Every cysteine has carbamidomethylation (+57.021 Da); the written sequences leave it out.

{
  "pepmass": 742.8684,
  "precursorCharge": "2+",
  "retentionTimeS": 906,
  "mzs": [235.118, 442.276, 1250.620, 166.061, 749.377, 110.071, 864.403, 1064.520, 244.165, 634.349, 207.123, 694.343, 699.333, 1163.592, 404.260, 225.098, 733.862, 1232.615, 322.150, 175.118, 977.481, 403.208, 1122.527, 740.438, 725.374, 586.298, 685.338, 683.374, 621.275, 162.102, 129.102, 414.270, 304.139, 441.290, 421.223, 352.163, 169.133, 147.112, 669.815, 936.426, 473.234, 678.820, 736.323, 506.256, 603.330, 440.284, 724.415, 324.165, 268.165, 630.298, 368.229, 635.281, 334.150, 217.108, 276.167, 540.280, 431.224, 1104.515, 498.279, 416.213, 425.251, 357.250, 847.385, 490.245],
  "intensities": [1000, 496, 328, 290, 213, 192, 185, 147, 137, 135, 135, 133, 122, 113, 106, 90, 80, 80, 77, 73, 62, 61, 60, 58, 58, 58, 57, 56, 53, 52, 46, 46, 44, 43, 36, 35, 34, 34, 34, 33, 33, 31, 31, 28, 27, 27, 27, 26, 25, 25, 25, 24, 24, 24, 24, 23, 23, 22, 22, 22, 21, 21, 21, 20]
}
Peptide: PHSVSLN[+0.9840]DTETRK, 0.99
Formula: C61H101N19O24 | Precursor mass error: -3.0 ppm | Intensity explained: 61% | Source protein: Vesicle-associated membrane protein-associated protein A (VAPA, Q9P0L0) | Protein positions: 162-174 | Observed mass: 1483.722 Da
Annotation:
235.118,b2
1250.620,y11
749.377,y6
110.071,immonium H
864.403,y7
1064.520,y9
634.349,y5
207.123,a2
694.343,y12 2+
1163.592,y10
404.260,y3
225.098,int HS
733.862,prec-H2O 2+
1232.615,y11-H2O
322.150,b3
977.481,y8
403.208,b4-H2O
685.338,y12-H2O 2+
129.102,y1-H2O
304.139,b3-H2O
421.223,b4
147.112,y1
669.815,b12 2+
603.330,b6-H2O
324.165,int HSV
217.108,b2-H2O
490.245,b5-H2O

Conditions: Taxonomy: Homo sapiens. Conditions of this sample: run type: fraction series; strain: MHCC97H; material: cells; health: hepatocellular carcinoma; method: Q Exactive, data-dependent LC-MS/MS. The fragments were produced by HCD.